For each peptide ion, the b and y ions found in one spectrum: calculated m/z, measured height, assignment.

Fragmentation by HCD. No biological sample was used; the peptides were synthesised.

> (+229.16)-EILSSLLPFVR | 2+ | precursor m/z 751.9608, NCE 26
175.119	64	y1
359.213	58	b1
416.258	6	y7++
472.297	48	b2
518.309	39	y4
585.381	43	b3
631.393	13	y5
672.413	18	b4
744.477	20	y6
759.445	11	b5
831.509	19	y7
872.529	31	b6
918.541	43	y8
985.613	100	b7
1031.625	59	y9
1144.709	45	y10
1229.734	9	b9
1328.803	24	b10

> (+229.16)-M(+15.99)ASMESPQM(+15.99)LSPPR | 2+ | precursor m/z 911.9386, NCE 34
175.119	25	y1
369.224	100	y3
377.206	50	b1
448.243	17	b2
456.257	42	y4
535.275	8	b3
569.341	25	y5
795.358	17	b5
882.390	25	b6
941.487	17	y8
1028.519	8	y9
1288.602	8	y11

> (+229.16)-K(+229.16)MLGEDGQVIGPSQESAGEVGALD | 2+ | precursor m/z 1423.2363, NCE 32
375.187	12	y4
474.256	13	y5
587.428	27	b1
831.553	21	b3
950.024	12	b14++
1014.545	31	b15++
1017.617	13	b5
1058.061	21	b16++
1093.580	32	b17++
1122.091	24	b18++
1132.644	96	b6
1186.612	88	b19++
1236.146	53	b20++
1264.657	20	b21++
1300.176	30	b22++
1316.596	35	y14
1317.724	55	b8
1416.792	73	b9
1529.876	100	b10
1586.898	28	b11

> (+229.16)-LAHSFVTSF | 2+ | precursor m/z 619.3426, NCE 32
166.086	11	y1
253.118	21	y2
319.695	94	b4++
343.254	4	b1
354.166	7	y3
393.229	100	b5++
414.291	15	b2
442.763	63	b6++
493.287	19	b7++
536.803	12	b8++
551.350	30	b3
638.382	38	b4
785.451	39	b5
884.519	29	b6
985.567	4	b7

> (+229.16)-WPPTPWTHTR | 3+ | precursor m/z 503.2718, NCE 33
175.119	10	y1
207.116	5	y3++
276.167	10	y2
350.680	4	y5++
399.206	65	y6++
413.226	23	y3
416.250	100	b1
513.302	12	b2
514.273	64	y4
546.783	3	y9++
700.353	41	y5
711.403	38	b4
797.405	80	y6
898.453	5	y7
995.506	2	y8

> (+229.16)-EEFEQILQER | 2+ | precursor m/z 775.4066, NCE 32
175.119	88	y1
304.162	11	y2
359.213	41	b1
432.220	13	y3
488.255	44	b2
545.304	18	y4
635.324	21	b3
658.388	15	y5
764.366	51	b4
786.447	32	y6
892.425	100	b5
915.489	16	y7
1005.509	69	b6
1062.558	40	y8
1118.593	45	b7
1191.600	39	y9
1246.652	17	b8
1375.694	30	b9

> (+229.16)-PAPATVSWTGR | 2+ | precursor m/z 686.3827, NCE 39
175.119	59	y1
232.140	22	y2
327.223	14	b1
333.188	12	y3
398.260	100	b2
439.230	5	y8++
519.267	13	y4
566.350	23	b4
606.299	18	y5
667.398	39	b5
705.368	6	y6
766.466	22	b6
853.498	23	b7
974.505	65	y9
1039.577	7	b8
1045.542	16	y10

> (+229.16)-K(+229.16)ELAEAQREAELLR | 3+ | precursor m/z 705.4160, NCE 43
175.119	100	y1
288.203	8	y2
294.218	7	b1++
358.739	26	b2++
401.287	28	y3
415.281	10	b3++
443.759	2	y7++
450.800	9	b4++
515.321	19	b5++
530.330	4	y4
543.307	14	y9++
550.839	9	b6++
587.428	7	b1
601.367	15	y5
614.869	7	b7++
692.919	1	b8++
699.889	4	y12++
716.471	8	b2
730.409	9	y6
757.441	2	b9++
764.410	2	y13++
792.959	2	b10++
829.555	5	b3
857.480	10	b11++
914.022	4	b12++
970.565	9	b13++
1029.635	4	b5
1085.606	2	y9
1100.672	2	b6

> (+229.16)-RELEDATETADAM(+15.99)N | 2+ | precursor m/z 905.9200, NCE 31
280.096	12	y2
351.133	4	y3
386.271	2	b1
466.160	2	y4
515.314	2	b2
522.780	2	b7++
537.197	1	y5
587.301	11	b8++
628.398	2	b3
637.825	11	b9++
638.245	1	y6
673.344	7	b10++
730.857	100	b11++
766.375	36	b12++
839.893	14	b13++
872.468	21	b5
943.505	3	b6
1044.552	2	b7
1173.595	5	b8
1274.643	2	b9
1345.680	3	b10
1460.707	5	b11
1531.744	2	b12